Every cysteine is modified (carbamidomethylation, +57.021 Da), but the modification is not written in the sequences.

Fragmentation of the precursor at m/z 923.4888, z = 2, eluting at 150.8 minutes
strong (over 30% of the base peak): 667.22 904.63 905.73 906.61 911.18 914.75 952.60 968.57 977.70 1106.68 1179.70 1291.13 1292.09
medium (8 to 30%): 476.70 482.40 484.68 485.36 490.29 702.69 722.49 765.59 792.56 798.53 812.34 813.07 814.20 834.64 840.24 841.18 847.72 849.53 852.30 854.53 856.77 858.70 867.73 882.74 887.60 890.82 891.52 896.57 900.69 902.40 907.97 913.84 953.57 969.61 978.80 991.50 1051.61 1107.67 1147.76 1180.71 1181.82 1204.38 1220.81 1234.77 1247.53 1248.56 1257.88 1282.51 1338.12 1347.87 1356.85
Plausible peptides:
* QIDAALQEFQLVDLSR (75%)
* anything else (25%)
Peaks accounted for:
- b5-NH3, 482.40
- y4, 490.29
- y6, 702.69
- b7-H2O, 722.49
- prec-H2O 2+, 914.75
- y8, 977.70
- y8 M+1, 978.80
- y9, 1106.68
- y9 M+1, 1107.67
- y10, 1234.77
- b11, 1257.88
- y11, 1347.87
- b12, 1356.85

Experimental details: Sample origin: Sus scrofa domesticus. The sample: material: decellularized breast fatty tissue extracellular matrix. Enzyme: trypsin. The measurements were made on LTQ Orbitrap Elite. Fragments were measured at unit resolution, so match them within 0.5 m/z.